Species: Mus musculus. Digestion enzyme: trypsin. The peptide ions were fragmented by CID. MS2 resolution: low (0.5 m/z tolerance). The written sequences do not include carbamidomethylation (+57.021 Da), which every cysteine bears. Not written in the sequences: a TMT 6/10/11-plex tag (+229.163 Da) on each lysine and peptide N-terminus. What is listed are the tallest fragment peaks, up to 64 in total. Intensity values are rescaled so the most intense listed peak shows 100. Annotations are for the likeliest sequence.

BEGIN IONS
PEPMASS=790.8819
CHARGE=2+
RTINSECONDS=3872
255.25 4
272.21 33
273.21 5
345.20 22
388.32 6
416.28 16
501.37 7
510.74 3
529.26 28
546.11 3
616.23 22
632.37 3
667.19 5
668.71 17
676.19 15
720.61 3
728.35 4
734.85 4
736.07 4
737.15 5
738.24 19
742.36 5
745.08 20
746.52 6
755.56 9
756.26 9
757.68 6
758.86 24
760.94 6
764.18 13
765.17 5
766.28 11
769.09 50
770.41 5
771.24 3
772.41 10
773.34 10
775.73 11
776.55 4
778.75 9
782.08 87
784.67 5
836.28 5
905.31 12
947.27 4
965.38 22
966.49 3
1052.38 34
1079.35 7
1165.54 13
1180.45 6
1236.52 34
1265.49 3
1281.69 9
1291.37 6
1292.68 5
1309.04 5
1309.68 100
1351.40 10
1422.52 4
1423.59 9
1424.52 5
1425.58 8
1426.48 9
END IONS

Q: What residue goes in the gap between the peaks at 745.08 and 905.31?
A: The residue matching the gap of 160.23 is cysteine (C) with carbamidomethylation, residue mass 160.03.

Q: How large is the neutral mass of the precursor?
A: (m/z − 1.00728) × 2 = 1579.749 Da.

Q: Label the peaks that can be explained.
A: 272.21 is y2 +PR; 616.23 is y5 +NTE; 745.08 is y6 +E; 905.31 is y7 +C; 1052.38 is y8 +F; 1165.54 is y9 +I; 1236.52 is y10 +A; 345.20 is b1 +D; 416.28 is b2 +A; 529.26 is b3 +I; 676.19 is b4 +F; 836.28 is b5 +C; 965.38 is b6 +E; 1079.35 is b7 +N; 1180.45 is b8 +T; 1309.68 is b9 +E; 728.35 is y6-NH3; 947.27 is b6-H2O; 1292.68 is b9-NH3; 388.32 is a2; 501.37 is a3; 782.08 is p-H2O++; 966.49 is b6 13C

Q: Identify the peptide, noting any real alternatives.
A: DAIFCENTEPR
How sure: 99%

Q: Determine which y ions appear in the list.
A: y2, y5, y6, y7, y8, y9 and y10.

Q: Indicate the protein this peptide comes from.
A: Sorting nexin-14 (Snx14, Q8BHY8), residues 871 to 881.

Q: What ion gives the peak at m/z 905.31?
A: That peak, m/z 905.31, is y7: the last 7 residues (CENTEPR), charge 1+.